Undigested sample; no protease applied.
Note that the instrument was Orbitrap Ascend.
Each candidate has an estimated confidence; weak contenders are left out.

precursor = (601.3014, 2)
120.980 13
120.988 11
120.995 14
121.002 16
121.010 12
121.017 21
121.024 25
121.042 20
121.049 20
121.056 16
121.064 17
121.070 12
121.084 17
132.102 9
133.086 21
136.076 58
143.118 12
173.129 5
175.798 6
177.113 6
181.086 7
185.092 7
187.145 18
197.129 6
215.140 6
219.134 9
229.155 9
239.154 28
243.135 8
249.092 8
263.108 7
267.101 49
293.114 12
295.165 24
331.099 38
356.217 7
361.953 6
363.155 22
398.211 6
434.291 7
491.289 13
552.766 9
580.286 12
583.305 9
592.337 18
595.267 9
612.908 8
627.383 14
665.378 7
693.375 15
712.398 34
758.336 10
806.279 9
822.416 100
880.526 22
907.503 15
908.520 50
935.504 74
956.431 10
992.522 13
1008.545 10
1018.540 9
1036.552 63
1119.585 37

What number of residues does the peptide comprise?
Number of residues: 9.

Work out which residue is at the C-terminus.
M, that is, methionine.

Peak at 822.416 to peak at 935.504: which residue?
Between the peaks lies a gap of 113.088, matching leucine or isoleucine (L/I), for which the residue mass is 113.084.

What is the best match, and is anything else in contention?
1. REFFLELTM[Oxidation] (confidence 99%)

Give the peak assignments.
822.416 [b6]; 935.504 [b7]; 1036.552 [b8]; 267.101 [y2]; 907.503 [a7]; 693.375 [b5]; 580.286 [b4]; 1018.540 [b8-H2O]; 249.092 [y2-H2O]; 665.378 [a5]; 356.217 [LEL internal]

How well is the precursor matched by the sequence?
Theoretical m/z 601.2997; mass error +2.8 ppm.

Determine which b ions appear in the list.
b4, b5, b6, b7 and b8.

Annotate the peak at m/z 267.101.
You are looking at y2 at m/z 267.101, which corresponds to the last 2 residues (TM), charge 1+.